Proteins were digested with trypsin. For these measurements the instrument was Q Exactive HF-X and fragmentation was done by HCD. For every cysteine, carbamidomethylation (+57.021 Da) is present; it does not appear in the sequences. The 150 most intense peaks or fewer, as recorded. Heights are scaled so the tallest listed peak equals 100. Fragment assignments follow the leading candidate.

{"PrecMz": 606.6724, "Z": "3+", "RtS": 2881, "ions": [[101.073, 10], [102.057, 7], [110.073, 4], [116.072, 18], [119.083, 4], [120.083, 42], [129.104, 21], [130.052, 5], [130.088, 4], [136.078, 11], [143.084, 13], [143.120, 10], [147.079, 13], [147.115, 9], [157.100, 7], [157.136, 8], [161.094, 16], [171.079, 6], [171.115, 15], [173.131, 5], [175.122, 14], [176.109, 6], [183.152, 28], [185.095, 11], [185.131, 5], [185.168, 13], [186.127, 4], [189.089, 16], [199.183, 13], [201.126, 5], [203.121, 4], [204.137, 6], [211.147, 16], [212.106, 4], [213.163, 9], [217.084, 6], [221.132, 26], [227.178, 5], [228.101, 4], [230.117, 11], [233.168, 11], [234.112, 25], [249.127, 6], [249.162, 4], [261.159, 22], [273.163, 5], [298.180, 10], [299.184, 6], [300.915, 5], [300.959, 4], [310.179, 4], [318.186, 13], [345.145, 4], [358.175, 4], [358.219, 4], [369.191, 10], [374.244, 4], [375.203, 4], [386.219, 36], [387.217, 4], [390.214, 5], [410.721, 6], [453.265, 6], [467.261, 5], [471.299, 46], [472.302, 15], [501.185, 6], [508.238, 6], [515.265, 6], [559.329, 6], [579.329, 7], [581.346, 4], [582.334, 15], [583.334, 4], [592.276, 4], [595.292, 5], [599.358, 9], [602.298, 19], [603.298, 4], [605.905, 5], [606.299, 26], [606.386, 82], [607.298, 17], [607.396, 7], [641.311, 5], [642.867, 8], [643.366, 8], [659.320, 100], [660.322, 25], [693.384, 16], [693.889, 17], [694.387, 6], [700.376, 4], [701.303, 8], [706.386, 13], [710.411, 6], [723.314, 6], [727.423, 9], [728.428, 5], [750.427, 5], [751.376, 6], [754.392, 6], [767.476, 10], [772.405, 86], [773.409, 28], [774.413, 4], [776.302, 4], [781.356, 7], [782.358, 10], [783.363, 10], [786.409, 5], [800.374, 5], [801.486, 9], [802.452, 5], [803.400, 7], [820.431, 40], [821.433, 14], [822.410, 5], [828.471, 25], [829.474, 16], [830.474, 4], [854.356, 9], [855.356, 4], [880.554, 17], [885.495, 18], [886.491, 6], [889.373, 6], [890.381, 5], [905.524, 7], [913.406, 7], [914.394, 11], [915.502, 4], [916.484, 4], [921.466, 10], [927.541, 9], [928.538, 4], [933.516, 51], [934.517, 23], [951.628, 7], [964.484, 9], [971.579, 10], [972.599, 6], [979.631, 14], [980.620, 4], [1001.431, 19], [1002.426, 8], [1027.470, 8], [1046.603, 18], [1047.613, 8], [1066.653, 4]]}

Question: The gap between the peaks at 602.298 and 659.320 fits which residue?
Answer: A gap of 57.022 fits glycine (G), residue mass 57.021.

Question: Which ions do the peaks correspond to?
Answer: 175.122 = y1; 386.219 = y3; 515.265 = y4; 602.298 = y5; 659.320 = y6; 772.405 = y7; 885.495 = y8; 706.386 = b6; 820.431 = b7; 410.721 = b7 2+; 933.516 = b8; 467.261 = b8 2+; 1046.603 = b9; 369.191 = y3-NH3; 249.127 = y4-H2O 2+; 641.311 = y6-H2O; 754.392 = y7-H2O; 559.329 = b5-H2O; 803.400 = b7-NH3; 915.502 = b8-H2O; 916.484 = b8-NH3; 905.524 = a8; 345.145 = internal TEN; 102.057 = immonium E; 120.083 = immonium F; 603.298 = y5 isotope; 660.322 = y6 isotope; 773.409 = y7 isotope; 774.413 = y7 2nd isotope; 821.433 = b7 isotope; 886.491 = y8 isotope; 934.517 = b8 isotope; 1047.613 = b9 isotope

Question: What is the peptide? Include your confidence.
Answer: KFTVTENIILGSEPNR, 99%

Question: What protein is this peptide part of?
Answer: Heme ABC transporter ATP-binding protein (CKN69_12510, A0A2R8A253, Carnobacterium divergens), residues 96 to 111; number of other genes with the same peptide: 1.

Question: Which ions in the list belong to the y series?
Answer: y1, y3, y4, y5, y6, y7 and y8.